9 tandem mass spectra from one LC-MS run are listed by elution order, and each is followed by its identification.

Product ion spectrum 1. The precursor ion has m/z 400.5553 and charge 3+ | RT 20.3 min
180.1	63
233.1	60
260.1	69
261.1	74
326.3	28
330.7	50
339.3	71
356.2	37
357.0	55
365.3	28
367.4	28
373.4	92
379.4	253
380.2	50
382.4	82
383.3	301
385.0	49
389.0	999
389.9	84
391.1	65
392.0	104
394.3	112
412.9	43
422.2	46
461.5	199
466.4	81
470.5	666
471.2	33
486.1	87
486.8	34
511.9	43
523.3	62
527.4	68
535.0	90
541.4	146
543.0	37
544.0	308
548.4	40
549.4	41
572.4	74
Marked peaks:
422.2,y3 +QFK
523.3,y4 +T
326.3,y5(2+) +Q
383.3,y6(2+) +N
544.0,y9(2+) +HAI
549.4,b5
339.3,b6(2+) +Q
527.4,b9(2+) +TQF
466.4,y8-H2O(2+)
535.0,y9-H2O(2+)
233.1,b2-H2O
First choice: IHAINQTQFK (prob. 99%)

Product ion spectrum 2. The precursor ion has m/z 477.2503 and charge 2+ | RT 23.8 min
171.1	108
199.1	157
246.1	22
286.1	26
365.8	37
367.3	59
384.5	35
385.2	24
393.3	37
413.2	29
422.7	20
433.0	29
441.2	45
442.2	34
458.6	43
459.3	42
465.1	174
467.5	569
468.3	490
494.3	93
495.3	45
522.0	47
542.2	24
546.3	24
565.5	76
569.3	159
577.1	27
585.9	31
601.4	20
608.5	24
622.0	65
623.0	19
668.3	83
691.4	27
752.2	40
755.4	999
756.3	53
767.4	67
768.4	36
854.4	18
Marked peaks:
569.3,y5
668.3,y6 +V
755.4,y7 +S
854.4,y8 +V
199.1,b2 +VV
286.1,b3 +S
385.2,b4 +V
494.3,y4-H2O
367.3,b4-H2O
171.1,a2
756.3,y7 iso1
First choice: VVSVGDYSK (prob. 99%)

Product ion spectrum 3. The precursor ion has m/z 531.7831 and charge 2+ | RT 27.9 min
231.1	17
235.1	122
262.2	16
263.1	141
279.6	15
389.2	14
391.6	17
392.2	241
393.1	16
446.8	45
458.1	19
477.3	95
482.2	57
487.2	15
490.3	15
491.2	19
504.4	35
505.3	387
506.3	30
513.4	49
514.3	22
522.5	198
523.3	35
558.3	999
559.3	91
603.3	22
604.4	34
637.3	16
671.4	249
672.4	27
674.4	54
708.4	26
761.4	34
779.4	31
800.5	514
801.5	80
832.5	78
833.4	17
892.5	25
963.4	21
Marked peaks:
262.2,y2 +SR
558.3,y5 +PQA
671.4,y6 +I
800.5,y7 +E
963.4,y8 +Y
263.1,b2 +VY
392.2,b3 +E
505.3,b4 +I
801.5,b7 +PQA
235.1,a2
477.3,a4
522.5,precursor-H2O(2+)
393.1,b3 iso1
506.3,b4 iso1
559.3,y5 iso1
672.4,y6 iso1
First choice: VYEIPQASR (prob. 99%)

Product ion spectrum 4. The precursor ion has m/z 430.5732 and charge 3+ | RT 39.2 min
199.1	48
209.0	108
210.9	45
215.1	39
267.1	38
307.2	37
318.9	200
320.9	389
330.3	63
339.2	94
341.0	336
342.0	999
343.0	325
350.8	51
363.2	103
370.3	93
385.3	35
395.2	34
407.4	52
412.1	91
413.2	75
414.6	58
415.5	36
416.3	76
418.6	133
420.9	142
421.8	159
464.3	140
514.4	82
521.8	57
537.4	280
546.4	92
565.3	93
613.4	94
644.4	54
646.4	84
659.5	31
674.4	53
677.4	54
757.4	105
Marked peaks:
363.2,y3 +TSR
267.1,y5(2+) +VA
677.4,y7 +SG
339.2,y7(2+)
546.4,y11(2+)
199.1,b2 +VV
514.4,b5 +SDI
613.4,b6 +V
307.2,b6(2+)
350.8,b7(2+) +S
757.4,b8 +G
464.3,b10(2+) +VA
416.3,y4-H2O
537.4,y11-H2O(2+)
342.0,b7-H2O(2+)
370.3,b8-H2O(2+)
First choice: VVSDIVSGVATSR (prob. 90%)

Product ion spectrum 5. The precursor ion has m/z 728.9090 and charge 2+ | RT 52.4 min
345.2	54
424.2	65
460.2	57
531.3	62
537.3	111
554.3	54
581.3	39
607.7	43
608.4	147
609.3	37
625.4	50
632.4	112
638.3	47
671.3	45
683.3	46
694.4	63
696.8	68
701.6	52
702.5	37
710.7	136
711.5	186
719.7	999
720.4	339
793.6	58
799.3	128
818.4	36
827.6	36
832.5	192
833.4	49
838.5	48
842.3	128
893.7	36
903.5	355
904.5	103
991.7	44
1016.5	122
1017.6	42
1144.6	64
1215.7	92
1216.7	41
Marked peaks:
345.2,y3 +LGR
460.2,y4 +D
531.3,y5 +A
632.4,y6 +T
832.5,y8 +LS
903.5,y9 +A
1016.5,y10 +I
1144.6,y11 +Q
1215.7,y12 +A
554.3,b5
625.4,b6 +A
424.2,b4-NH3
537.3,b5-NH3
608.4,b6-NH3
719.7,precursor-H2O(2+)
609.3,b6-NH3 iso1
833.4,y8 iso1
904.5,y9 iso1
1017.6,y10 iso1
1216.7,y12 iso1
First choice: QLAQIALSTADLGR (prob. 99%)

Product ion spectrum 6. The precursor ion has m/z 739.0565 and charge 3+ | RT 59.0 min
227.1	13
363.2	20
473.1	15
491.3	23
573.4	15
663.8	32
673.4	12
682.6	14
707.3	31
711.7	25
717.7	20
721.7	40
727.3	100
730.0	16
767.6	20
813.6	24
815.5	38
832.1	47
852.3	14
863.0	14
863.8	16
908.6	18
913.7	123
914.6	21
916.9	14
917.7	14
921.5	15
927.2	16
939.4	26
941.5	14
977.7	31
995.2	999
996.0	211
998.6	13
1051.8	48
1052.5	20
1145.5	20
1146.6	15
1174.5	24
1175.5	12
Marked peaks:
815.5,y8
832.1,y15(2+)
913.7,y16(2+) +Y
995.2,y17(2+) +Y
663.8,y17(3+)
1051.8,y18(2+) +I
First choice: IIYYEEYIVVDPGDTGLKK (prob. 90%)

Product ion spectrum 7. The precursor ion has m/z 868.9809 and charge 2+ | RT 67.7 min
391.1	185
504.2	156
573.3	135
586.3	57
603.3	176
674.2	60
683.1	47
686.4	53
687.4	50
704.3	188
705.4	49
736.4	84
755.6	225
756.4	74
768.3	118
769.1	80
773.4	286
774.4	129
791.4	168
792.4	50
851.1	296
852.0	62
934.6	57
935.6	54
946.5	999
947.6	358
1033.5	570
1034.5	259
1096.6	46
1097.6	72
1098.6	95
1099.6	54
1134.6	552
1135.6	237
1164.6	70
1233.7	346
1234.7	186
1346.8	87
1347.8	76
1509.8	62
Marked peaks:
573.3,y5
736.4,y6 +Y
946.5,y8 +PL
1033.5,y9 +S
1134.6,y10 +T
1233.7,y11 +V
1346.8,y12 +I
1509.8,y13 +Y
755.6,y13(2+)
391.1,b3 +NIY
504.2,b4 +I
603.3,b5 +V
704.3,b6 +T
791.4,b7 +S
1164.6,b10 +PLY
586.3,b5-NH3
686.4,b6-H2O
773.4,b7-H2O
705.4,b6 iso1
792.4,b7 iso1
947.6,y8 iso1
1034.5,y9 iso1
1135.6,y10 iso1
1234.7,y11 iso1
1347.8,y12 iso1
First choice: NIYIVTSPLYGDIIR (prob. 99%)

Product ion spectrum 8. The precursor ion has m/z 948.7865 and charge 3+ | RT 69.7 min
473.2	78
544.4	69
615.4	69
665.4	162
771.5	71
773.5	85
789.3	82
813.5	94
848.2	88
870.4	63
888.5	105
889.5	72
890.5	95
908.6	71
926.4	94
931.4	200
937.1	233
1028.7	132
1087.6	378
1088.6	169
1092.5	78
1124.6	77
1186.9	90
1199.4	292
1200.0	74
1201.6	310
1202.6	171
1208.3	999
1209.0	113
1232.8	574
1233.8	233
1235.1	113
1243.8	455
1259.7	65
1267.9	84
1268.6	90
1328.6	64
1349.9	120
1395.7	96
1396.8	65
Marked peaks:
473.2,y3 +YYK
1087.6,y9
544.4,y9(2+)
1201.6,y10 +N
926.4,y16(2+)
1028.7,y18(2+) +GF
1208.3,y21(2+) +PYV
1243.8,y22(2+) +A
789.3,b8
1092.5,b11 +GFV
1186.9,b23(2+)
1267.9,b24(2+) +Y
1349.9,b25(2+) +Y
771.5,b8-H2O
813.5,b16-H2O(2+)
870.4,b17-H2O(2+)
1235.1,y22-NH3(2+) or y22-H2O(2+)
1088.6,y9 iso1
1202.6,y10 iso1
First choice: SATVAPYVGFVYSETANPTGMEVYYK (prob. 90%)

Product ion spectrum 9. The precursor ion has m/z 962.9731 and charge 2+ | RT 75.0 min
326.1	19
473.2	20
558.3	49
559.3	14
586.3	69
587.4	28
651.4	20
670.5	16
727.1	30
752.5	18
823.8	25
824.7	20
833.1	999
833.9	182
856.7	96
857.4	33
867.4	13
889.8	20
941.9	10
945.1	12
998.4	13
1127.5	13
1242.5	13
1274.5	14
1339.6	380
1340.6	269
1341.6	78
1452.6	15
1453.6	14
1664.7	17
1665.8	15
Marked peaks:
651.4,y5
752.5,y6 +T
867.4,y7 +D
1339.6,y11
727.1,y12(2+) +I
833.1,y14(2+) +PD
473.2,b4
586.3,b5 +I
1274.5,b11
823.8,y14-H2O(2+)
558.3,a5
587.4,b5 iso1
1340.6,y11 iso1
First choice: FLPDIPDEMDTPFIFK (prob. 99%)

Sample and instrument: Sample conditions: run type: fraction series; organism: Methanosaeta and Candidatus Velamenicoccus archaeovorus (enrichment culture); material: cells; medium: methanogenic medium with limonene as carbon source; extract: 10 000 S pellet (10kS cells); fraction: gel slice 02. Digestion was done with trypsin. Run on LTQ Orbitrap Velos, fragmented with CID. Fragment masses are of low resolution, good to about 0.5 m/z.